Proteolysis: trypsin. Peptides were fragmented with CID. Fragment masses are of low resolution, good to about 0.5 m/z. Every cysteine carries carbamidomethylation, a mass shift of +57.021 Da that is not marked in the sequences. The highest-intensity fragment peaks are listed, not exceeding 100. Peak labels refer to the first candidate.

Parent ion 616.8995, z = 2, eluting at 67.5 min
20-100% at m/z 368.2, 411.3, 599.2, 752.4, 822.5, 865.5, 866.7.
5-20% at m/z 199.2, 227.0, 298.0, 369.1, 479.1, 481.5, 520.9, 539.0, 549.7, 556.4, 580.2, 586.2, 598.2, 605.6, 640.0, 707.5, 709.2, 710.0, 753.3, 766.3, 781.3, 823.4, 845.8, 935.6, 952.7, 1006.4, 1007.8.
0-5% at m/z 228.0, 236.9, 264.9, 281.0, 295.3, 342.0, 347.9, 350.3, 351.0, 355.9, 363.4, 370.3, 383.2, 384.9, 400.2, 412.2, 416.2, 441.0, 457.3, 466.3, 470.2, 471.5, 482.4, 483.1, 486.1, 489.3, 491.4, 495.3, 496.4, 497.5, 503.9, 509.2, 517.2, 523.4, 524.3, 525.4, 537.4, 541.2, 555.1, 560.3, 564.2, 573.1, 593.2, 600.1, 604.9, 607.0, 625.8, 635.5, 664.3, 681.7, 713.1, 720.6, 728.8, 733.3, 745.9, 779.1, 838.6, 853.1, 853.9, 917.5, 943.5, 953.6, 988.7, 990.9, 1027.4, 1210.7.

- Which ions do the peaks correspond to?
  199.2 (a2) | 227.0 (b2) | 281.0 (y2) | 298.0 (b3) | 368.2 (y3) | 369.1 (y3 iso1) | 383.2 (a4) | 411.3 (b4) | 412.2 (b4 iso1) | 481.5 (y4) | 482.4 (y4 iso1) | 524.3 (b5) | 580.2 (y5) | 709.2 (y6) | 752.4 (b7) | 753.3 (b7 iso1) | 822.5 (y7) | 823.4 (y7 iso1) | 865.5 (b8) | 866.7 (b8 iso1) | 917.5 (y8-H2O) | 935.6 (y8) | 952.7 (b9) | 953.6 (b9 iso1) | 1006.4 (y9)

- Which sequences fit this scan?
  1. LIALLEVLSQK[Label:13C(6)] [firm, 99%]

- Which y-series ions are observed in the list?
  y2, y3, y4, y5, y6, y7, y8 and y9.